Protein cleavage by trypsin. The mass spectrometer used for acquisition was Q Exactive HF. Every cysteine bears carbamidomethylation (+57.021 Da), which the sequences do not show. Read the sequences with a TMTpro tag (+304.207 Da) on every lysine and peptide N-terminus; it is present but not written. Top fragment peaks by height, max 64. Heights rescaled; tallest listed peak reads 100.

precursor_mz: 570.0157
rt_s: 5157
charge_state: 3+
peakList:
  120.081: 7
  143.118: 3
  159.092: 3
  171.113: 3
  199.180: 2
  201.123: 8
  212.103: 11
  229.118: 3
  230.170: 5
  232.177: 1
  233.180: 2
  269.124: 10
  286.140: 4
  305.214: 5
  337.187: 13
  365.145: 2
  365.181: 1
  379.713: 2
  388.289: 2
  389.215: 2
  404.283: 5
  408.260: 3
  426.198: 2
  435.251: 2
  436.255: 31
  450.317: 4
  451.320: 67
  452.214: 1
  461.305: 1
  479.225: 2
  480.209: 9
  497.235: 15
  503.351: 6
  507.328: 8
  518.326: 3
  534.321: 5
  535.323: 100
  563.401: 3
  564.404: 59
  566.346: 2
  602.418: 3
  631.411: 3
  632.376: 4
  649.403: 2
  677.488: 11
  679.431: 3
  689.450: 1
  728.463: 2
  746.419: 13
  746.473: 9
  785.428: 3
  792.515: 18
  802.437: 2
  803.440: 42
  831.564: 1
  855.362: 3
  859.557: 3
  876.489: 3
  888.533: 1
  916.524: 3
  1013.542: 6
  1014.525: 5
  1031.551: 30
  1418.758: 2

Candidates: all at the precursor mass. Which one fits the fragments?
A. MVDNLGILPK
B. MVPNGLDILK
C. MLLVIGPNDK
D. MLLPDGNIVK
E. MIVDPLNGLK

Answer: B

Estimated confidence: 99%
Peak identities: 143.118 = int(GL-CO); 171.113 = int(GL); 201.123 = int(LD-CO); 212.103 = int(PN); 229.118 = int(LD); 269.124 = int(PNG); 286.140 = int(GLD); 305.214 = intact tag; 408.260 = a1; 436.255 = b1; 451.320 = y1; 497.235 = int(PNGLD); 507.328 = a2; 535.323 = b2; 564.404 = y2; 632.376 = b3; 677.488 = y3; 746.419 = b4; 785.428 = b5-H2O; 792.515 = y4; 803.440 = b5; 888.533 = a6; 916.524 = b6; 1013.542 = b7-H2O; 1014.525 = b7-NH3; 1031.551 = b7